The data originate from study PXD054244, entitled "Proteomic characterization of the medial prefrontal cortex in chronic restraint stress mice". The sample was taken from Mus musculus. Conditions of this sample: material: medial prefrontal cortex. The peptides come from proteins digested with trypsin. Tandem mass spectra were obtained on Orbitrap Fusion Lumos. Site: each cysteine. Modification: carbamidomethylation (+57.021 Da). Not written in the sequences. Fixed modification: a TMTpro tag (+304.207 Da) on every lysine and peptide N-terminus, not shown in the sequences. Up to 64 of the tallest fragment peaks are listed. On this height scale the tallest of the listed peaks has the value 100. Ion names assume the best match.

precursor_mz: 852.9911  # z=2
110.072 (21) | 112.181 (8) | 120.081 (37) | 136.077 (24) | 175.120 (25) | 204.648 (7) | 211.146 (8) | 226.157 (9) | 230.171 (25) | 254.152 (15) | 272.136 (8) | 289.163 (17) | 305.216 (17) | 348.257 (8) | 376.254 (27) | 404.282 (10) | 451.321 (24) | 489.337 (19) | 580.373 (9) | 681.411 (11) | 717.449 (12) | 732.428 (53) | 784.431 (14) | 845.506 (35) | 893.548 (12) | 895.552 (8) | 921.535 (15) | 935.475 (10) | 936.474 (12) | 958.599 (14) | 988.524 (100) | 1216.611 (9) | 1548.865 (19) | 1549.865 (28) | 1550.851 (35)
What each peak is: 988.524 y9, 120.081 Imm-F, 376.254 b1, 175.120 y1, 489.337 b2, 289.163 y2, 305.216 whole tag, 254.152 int(PGV), 921.535 b6, 784.431 y7, 893.548 a6, 717.449 b4, 272.136 y2-NH3, 348.257 a1
Proposed peptides:
  ALIDGFPGVLENR (very strong)
Modified residues: only the fixed ones | Monoisotopic mass: 1703.9531 Da | Backbone bonds with an ion: 6 of 12 | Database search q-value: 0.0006 | Taxon: Mus musculus | Observed mass: 1703.968 Da | Residues the ladder does not order: I3-D4, G5-F6, P7-E11